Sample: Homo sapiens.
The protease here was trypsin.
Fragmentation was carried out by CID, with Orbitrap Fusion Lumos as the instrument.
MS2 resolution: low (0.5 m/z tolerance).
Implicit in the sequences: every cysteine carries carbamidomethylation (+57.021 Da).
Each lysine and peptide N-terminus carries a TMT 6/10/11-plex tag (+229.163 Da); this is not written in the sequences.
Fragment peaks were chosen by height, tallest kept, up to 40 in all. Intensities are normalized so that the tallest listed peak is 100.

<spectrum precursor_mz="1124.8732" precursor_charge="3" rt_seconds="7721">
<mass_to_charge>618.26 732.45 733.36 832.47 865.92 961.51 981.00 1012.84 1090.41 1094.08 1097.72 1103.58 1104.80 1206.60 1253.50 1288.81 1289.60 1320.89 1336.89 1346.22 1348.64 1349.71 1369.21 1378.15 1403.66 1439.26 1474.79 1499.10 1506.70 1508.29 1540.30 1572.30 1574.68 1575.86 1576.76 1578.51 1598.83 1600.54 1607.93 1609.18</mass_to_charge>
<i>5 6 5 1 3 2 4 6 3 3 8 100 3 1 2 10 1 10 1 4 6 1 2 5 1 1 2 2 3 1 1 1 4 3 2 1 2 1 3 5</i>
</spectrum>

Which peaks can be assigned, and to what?
- 732.45: y4
- 1348.64: y9
- 1574.68: y11 +PE
- 865.92: y12++ +R
- 1506.70: y23++
- 618.26: b4
- 1090.41: b8
- 1253.50: b9 +Y
- 1012.84: b15++
- 1499.10: b23++
- 1320.89: y19++ or b20++
- 1349.71: y9 13C
- 1575.86: y11 13C

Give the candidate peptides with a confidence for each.
MAADDVEEYM(+15.99)IERPEPEFQDLNEK
Probability: 0.99
Other possibilities: none close

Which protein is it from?
Programmed cell death protein 10 (PDCD10, Q9BUL8), residues 83 to 106.